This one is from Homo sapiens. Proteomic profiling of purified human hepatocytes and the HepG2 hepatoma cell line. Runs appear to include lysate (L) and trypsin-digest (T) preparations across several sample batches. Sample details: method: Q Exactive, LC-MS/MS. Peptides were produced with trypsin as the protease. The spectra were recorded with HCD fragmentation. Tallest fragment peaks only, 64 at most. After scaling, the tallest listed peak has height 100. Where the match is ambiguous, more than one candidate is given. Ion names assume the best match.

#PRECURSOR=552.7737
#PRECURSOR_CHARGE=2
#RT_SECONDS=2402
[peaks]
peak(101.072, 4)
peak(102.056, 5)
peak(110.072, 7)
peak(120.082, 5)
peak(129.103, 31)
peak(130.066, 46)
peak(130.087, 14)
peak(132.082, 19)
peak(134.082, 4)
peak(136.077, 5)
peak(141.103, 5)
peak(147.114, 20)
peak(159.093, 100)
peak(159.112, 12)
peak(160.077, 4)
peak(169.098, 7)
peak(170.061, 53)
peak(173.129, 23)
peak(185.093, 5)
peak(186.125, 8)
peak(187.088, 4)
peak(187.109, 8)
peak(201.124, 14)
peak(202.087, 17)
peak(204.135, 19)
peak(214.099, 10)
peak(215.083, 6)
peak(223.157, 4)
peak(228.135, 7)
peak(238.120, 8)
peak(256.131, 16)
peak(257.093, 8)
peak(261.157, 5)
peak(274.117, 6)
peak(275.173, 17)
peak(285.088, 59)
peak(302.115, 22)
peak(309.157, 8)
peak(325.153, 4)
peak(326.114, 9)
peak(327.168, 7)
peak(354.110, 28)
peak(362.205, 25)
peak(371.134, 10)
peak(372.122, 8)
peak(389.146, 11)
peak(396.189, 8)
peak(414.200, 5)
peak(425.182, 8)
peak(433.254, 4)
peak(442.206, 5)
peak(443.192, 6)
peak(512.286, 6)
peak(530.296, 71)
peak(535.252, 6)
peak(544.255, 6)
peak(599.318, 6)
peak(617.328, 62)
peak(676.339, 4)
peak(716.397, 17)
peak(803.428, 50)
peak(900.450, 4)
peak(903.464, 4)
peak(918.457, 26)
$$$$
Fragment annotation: {"y1 +K": 147.114, "y2 +G": 204.135, "y3 +A": 275.173, "y4 +S": 362.205, "y6 +PA": 530.296, "y7 +S": 617.328, "y8 +V": 716.397, "y9 +S": 803.428, "y10 +N(deam)": 918.457, "b2 +WN(deam)": 302.115, "b3 +S": 389.146, "y1-H2O": 129.103, "y1-NH3": 130.087, "y2-H2O": 186.125, "y2-NH3": 187.109, "y6-H2O": 512.286, "y7-H2O": 599.318, "y10-H2O": 900.450, "b2-NH3": 285.088, "b3-H2O": 371.134, "b3-NH3": 372.122, "a2": 274.117, "parent-NH3^2": 544.255, "internal PA-CO": 141.103, "internal PA": 169.098, "internal SP": 185.093, "internal SPA-H2O": 238.120, "internal SPA": 256.131, "internal PASA": 327.168, "immonium W": 159.093}
Top candidate: WN(deam)SVSPASAGK
Confidence: confident
Mods: deamidation on N2 | Elemental formula: C48H73N13O17 | Calculated monoisotopic mass: 1103.5247 Da | Error: +7.3 ppm | Bond coverage: 9 of 10